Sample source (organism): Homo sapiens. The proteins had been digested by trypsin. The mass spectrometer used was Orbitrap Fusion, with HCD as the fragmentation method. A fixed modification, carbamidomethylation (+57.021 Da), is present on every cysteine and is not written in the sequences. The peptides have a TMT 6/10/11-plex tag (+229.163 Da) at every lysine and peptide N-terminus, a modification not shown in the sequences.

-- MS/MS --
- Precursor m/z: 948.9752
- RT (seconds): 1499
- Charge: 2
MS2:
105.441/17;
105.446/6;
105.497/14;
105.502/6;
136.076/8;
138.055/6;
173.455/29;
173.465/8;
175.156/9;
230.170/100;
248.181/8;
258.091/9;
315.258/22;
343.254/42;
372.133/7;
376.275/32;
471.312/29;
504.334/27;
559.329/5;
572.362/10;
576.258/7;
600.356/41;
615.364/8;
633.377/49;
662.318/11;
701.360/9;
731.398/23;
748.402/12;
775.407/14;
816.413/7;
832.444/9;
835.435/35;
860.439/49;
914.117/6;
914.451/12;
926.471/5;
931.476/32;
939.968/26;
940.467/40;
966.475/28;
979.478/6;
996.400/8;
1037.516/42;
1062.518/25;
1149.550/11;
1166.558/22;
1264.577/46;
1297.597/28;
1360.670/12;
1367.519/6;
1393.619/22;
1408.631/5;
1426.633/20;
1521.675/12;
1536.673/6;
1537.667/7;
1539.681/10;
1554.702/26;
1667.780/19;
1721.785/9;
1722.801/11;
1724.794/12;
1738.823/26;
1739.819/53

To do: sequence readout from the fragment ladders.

At charge 2+, a precursor m/z of 948.9752 gives a neutral mass of 1895.936 Da.

Take water plus a proton (19.018) as the start and read the y series from the C-terminus:
y1 376.275: +357.257 = K(+229.16)
y2 504.334: +128.059 = Q
y3 633.377: +129.043 = E
y4 748.402: +115.025 = D
y5 835.435: +87.033 = S
y6 966.475: +131.040 = M
y7 1037.516: +71.041 = A
y8 1166.558: +129.042 = E
y9 1297.597: +131.039 = M
y10 1426.633: +129.036 = E
y11 1554.702: +128.069 = Q
MH+ exceeds the last y ion by 342.24, corresponding to L/I with the terminal +229.16

b ions, from the N-terminus, starting at a proton (1.007):
b1 343.254: +342.247 = L/I with the terminal +229.16
b2 471.312: +128.058 = Q
b3 600.356: +129.044 = E
b4 731.398: +131.042 = M
b5 860.439: +129.041 = E
b6 931.476: +71.037 = A
b7 1062.518: +131.042 = M
b8 1149.550: +87.032 = S
b9 1264.577: +115.027 = D
b10 1393.619: +129.042 = E
b11 1521.675: +128.056 = Q
From the end of the b ladder to the whole peptide (MH+, less water): 357.26 = K(+229.16)

The spectrum is assigned to LQEMEAMSDEQK, calculated mass 1895.937 Da. The mass differences alone cannot distinguish L from I.

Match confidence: near certain
Explained peaks:
- tag ion, 230.170
- a1, 315.258
- b1, 343.254
- y1, 376.275
- b2, 471.312
- y2, 504.334
- a3, 572.362
- b3, 600.356
- y3-H2O, 615.364
- y3, 633.377
- b4, 731.398
- y4, 748.402
- a5, 832.444
- y5, 835.435
- b5, 860.439
- b6-NH3, 914.451
- b6, 931.476
- precursor-H2O++, 939.968
- precursor-NH3++, 940.467
- y6, 966.475
- y7, 1037.516
- b7, 1062.518
- b8, 1149.550
- y8, 1166.558
- b9, 1264.577
- y9, 1297.597
- b10, 1393.619
- y10-H2O, 1408.631
- y10, 1426.633
- b11, 1521.675
- y11-NH3, 1537.667
- y11, 1554.702